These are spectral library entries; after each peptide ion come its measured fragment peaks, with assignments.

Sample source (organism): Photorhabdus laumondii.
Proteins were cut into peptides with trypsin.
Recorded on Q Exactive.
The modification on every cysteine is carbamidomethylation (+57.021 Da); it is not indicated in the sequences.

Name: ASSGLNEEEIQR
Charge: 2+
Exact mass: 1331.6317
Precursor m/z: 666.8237
(113.0714 8)
(129.1026 3)
(131.0817 13) (a2)
(141.0663 4) (b2-18)
(143.1184 7) (internal-GL-28)
(145.0606 6) (internal-SG)
(159.0767 19) (b2)
(171.1132 4) (internal-GL)
(175.1192 24) (y1)
(203.1031 9)
(214.0825 5) (internal-SSG-18)
(216.0986 4) (internal-NE-28)
(227.1390 5)
(228.0981 13) (b3-18)
(228.1320 3) (internal-LN)
(231.0977 11)
(232.0931 5) (internal-SSG)
(240.1344 9) (internal-SGL-18)
(244.0931 5) (internal-NE)
(258.1451 9) (internal-SGL)
(267.1088 4)
(285.1193 19) (b4-18)
(286.1502 3) (y2-17)
(288.1191 4)
(288.2032 18)
(303.1307 11) (b4)
(303.1781 20) (y2)
(317.1831 5)
(327.1666 5)
(345.1795 4) (internal-SSGL)
(352.1992 3)
(355.1632 4)
(370.2109 5)
(372.1920 3) (internal-SGLN)
(380.1943 4)
(388.2195 15) (a5)
(398.2040 6) (b5-18)
(416.2131 6) (b5)
(416.2632 18) (y3)
(459.2205 4) (y7(2+))
(472.7331 7)
(542.7640 3)
(545.3049 26) (y4)
(558.7703 3)
(570.2686 4)
(578.7833 8) (y10-18(2+))
(656.3352 3) (y5-18)
(657.3209 3) (y5-17)
(657.8147 3) (precursor-18(2+))
(658.3167 4) (precursor-17(2+))
(674.3473 47) (y5)
(785.3766 8) (y6-18)
(803.3898 45) (y6)
(899.4285 6) (y7-18)
(900.4098 13) (y7-17)
(901.3955 4)
(917.4326 100) (y7)
(928.4011 5)
(944.4594 22)
(1030.5129 17) (y8)
(1044.4333 6)
(1087.5396 28) (y9)
(1102.5303 8)
(1174.5695 18) (y10)
Estimated confidence: high, 99%

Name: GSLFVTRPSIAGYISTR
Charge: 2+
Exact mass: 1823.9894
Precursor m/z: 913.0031
(129.1024 14)
(136.0758 22) (Imm-Y)
(143.1178 14)
(158.0926 13) (y1-17)
(175.1191 70) (y1)
(187.1443 18)
(215.1396 21)
(240.1341 28) (b3-18)
(244.0923 10)
(258.1445 21) (b3)
(259.1405 14) (y2-17)
(291.1652 12)
(315.1307 17)
(346.1720 22) (y3-17)
(363.1990 10) (y3)
(372.1538 13)
(377.2202 12) (a4)
(405.2140 25) (b4)
(428.2217 24)
(449.2124 24)
(457.2415 10)
(476.2846 11) (y4)
(485.2359 13)
(504.2793 11) (b5)
(527.2432 12)
(640.3295 12)
(677.3604 23)
(678.3552 10) (y6-18)
(696.3532 10)
(761.4323 45) (b7)
(767.4028 12) (y7)
(890.4855 13)
(890.9904 29)
(895.5131 19)
(895.9879 9)
(896.4883 16)
(897.9924 21)
(903.9993 61) (precursor-18(2+))
(904.4985 85) (precursor-17(2+))
(999.4578 66)
(1000.4594 88)
(1011.4904 11)
(1032.5530 14)
(1064.5747 100) (y10)
(1103.5911 13)
(1112.5380 10)
(1113.5461 20)
(1178.6422 50)
(1186.6748 11) (b12)
(1203.6373 11) (y11-17)
(1226.5902 15)
(1227.5852 31)
(1304.6929 34) (y12-17)
(1340.6681 21)
(1349.7319 22) (b13)
(1350.7131 13) (b13 isotope)
(1403.7736 11) (y13-17)
(1410.6884 10)
(1411.6879 15)
(1434.8114 9) (a14)
(1462.8027 14) (b14)
(1463.8146 16) (b14 isotope)
(1550.8297 10) (y14-17)
(1651.8899 13)
Estimated confidence: high, 99%

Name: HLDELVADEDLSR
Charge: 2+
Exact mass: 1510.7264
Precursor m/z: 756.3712
(110.0718 93) (Imm-H)
(129.1025 2)
(138.0664 8)
(175.1192 10) (y1)
(178.1340 6)
(206.1292 3)
(223.1556 82) (a2)
(229.1185 2) (internal-LD)
(234.1236 3)
(245.0764 1) (internal-DE)
(245.1250 2) (y2-17)
(249.0984 3)
(250.1662 2)
(251.1505 100) (b2)
(262.1509 3) (y2)
(336.1308 2)
(348.1668 17) (b3-18)
(358.1613 5) (internal-LDE)
(366.1775 16) (b3)
(375.2355 23) (y3)
(405.1517 2)
(423.1624 2)
(457.2290 2) (internal-DELV)
(467.2264 4) (a4)
(471.2451 2) (internal-LDEL)
(477.2102 3) (b4-18)
(490.2628 6) (y4)
(495.2202 22) (b4)
(504.2196 3)
(504.2864 3)
(505.2305 2)
(522.2309 2)
(580.3099 8) (a5)
(590.2905 2) (b5-18)
(594.2889 2)
(608.3046 22) (b5)
(619.3053 24) (y5)
(656.8480 1)
(679.3801 4) (a6)
(707.3726 15) (b6)
(734.3308 11) (y6)
(738.3422 2)
(738.4764 2)
(738.8583 2)
(739.4723 2)
(747.3661 16) (precursor-18(2+))
(778.4100 5) (b7)
(779.4039 2) (b7 isotope)
(805.3686 40) (y7)
(889.4860 2)
(890.4857 2)
(893.4388 6) (b8)
(904.4373 36) (y8)
(989.5510 2)
(1017.5215 21) (y9)
(1022.4832 2) (b9)
(1128.5540 2) (y10-18)
(1137.5084 5) (b10)
(1146.5649 22) (y10)
(1243.5836 3) (y11-18)
(1244.5767 3) (y11-17)
(1261.5930 96) (y11)
(1374.6766 34) (y12)
(1384.6605 3)
Estimated confidence: high, 99%

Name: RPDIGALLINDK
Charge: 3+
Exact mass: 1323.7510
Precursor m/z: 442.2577
(102.0555 17)
(110.0717 3)
(120.0811 8)
(129.1025 13) (y1-18)
(130.0865 6) (y1-17)
(136.0759 23)
(147.1129 16) (y1)
(157.1339 9) (internal-AL-28)
(171.1493 46)
(175.1191 3)
(185.1278 4) (internal-AL)
(187.1435 3)
(197.1290 3)
(199.1444 12)
(199.1806 25) (internal-LL-28)
(204.1344 9)
(215.1395 3)
(227.1756 13) (internal-LL)
(228.1354 3) (internal-IN)
(230.0772 3) (internal-ND)
(242.1497 3) (internal-IGA)
(244.1299 3) (y2-18)
(249.1596 15)
(253.1772 5)
(254.1617 6) (b2)
(262.1396 23) (y2)
(270.1513 5) (b5(2+))
(277.1544 4)
(301.6780 3) (y5(2+))
(305.6700 6) (b6(2+))
(334.1395 6)
(341.1466 2)
(341.2193 3) (internal-LIN)
(343.1628 6) (internal-IND)
(350.7152 7)
(351.2061 8)
(359.1562 13) (y3-17)
(369.1882 28) (b3)
(376.1828 53) (y3)
(406.2590 3)
(424.2685 5)
(456.2478 3) (internal-LIND)
(482.2737 7) (b4)
(489.2671 70) (y4)
(498.2704 7)
(536.3195 6)
(539.2939 45) (b5)
(582.3360 27) (a6)
(602.3511 58) (y5)
(607.3564 28)
(610.3309 100) (b6)
(613.2916 3)
(668.4455 6)
(674.3491 3)
(684.3353 33)
(695.4202 17) (a7)
(700.4232 5)
(715.4340 13) (y6)
(723.4149 46) (b7)
(769.4847 3)
(770.4139 7)
(783.4055 8)
(786.4653 3) (y7)
(836.5008 7) (b8)
Estimated confidence: high, 99%

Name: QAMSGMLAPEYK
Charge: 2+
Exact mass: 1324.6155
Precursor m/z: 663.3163
(101.0716 14) (a1)
(104.0535 43) (Imm-M)
(129.1027 17) (y1-18)
(130.0867 7) (y1-17)
(136.0760 14) (Imm-Y)
(141.1024 8) (internal-AP-28)
(147.1130 13) (y1)
(154.0978 12)
(155.0818 25)
(169.0975 8) (internal-AP)
(172.1083 34) (a2)
(175.0903 6) (internal-AM-28)
(175.1188 5)
(182.0926 26) (b2-18)
(183.0769 8) (b2-17)
(191.0856 7)
(200.1032 32) (b2)
(203.0847 8) (internal-AM)
(215.1395 16)
(216.0983 14)
(227.1030 16) (internal-PE)
(243.1341 17)
(254.1134 5)
(276.1023 6) (internal-MSG)
(292.1294 8)
(292.1654 5) (y2-18)
(310.1765 46) (y2)
(313.1340 5) (b3-18)
(314.1169 22) (b3-17)
(316.1690 7) (internal-MLA)
(331.1429 15) (b3)
(383.1378 6)
(390.1646 11) (internal-PEY)
(440.1606 25)
(452.2233 5)
(458.1705 22) (b5-17)
(460.2242 6)
(536.2726 100) (y4)
(561.7949 10)
(584.3063 8)
(588.2220 7) (b6-18)
(589.2123 10) (b6-17)
(607.3083 39) (y5)
(654.3100 38) (precursor-18(2+))
(681.3575 20)
(701.3130 9) (b7-18)
(702.3037 5)
(706.3646 5)
(720.3920 23) (y6)
(751.4308 6)
(752.4053 17)
(752.8943 7)
(753.3914 27)
(772.3487 18) (b8-18)
(851.4344 10) (y7)
(866.4757 6)
(867.4801 15)
(907.4543 8)
(908.4553 33) (y8)
(995.4904 37) (y9)
(998.4380 10) (b10-18)
(1082.5688 18)
(1126.5275 26) (y10)
(1197.5685 7) (y11)
Estimated confidence: high, 99%